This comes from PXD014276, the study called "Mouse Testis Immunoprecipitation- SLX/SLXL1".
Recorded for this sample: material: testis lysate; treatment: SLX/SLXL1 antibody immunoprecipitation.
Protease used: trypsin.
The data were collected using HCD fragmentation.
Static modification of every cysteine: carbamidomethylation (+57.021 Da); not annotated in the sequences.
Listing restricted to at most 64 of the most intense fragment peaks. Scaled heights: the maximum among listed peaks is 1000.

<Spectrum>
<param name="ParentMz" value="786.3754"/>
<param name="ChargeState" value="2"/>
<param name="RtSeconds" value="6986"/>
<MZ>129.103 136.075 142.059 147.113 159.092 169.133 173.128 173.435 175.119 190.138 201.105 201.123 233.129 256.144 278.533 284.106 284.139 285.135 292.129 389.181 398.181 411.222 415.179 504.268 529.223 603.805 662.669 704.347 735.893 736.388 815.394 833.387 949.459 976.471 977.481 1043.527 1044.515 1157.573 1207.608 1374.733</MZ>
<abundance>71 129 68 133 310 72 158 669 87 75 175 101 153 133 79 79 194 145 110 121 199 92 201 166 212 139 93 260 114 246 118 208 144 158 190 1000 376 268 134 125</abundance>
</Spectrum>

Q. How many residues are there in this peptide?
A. 13 residues long.

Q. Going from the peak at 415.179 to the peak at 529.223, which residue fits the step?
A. The gap comes to 114.044. The residue that fits is asparagine (N), residue mass 114.043.

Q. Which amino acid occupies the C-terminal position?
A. K (lysine).

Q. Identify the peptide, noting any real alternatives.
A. MPWNPIEAEDLEK
ID confidence: very strong

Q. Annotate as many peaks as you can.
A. y1-H2O+ at 129.103 | y1+ at 147.113 | immonium W at 159.092 | a2+ at 201.105 | int(PW-CO) at 256.144 | int(PW) at 284.139 | int(PWN) at 398.181 | int(PIEA) at 411.222 | b3+ at 415.179 | y4+ at 504.268 | b4+ at 529.223 | y6+ at 704.347 | y7+ at 833.387 | y9+ at 1043.527 | y10+ at 1157.573

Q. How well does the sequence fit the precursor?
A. Taking 786.3741 as the calculated m/z, the error equals +1.6 ppm.

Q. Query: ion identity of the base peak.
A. The identity of the m/z 1043.527 peak is y9+: the last 9 residues (PIEAEDLEK), charge 1+.

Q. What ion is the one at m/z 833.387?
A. The ion y7+ gives the peak at m/z 833.387; it corresponds to the last 7 residues (EAEDLEK), charge 1+.

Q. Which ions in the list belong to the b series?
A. b3 and b4.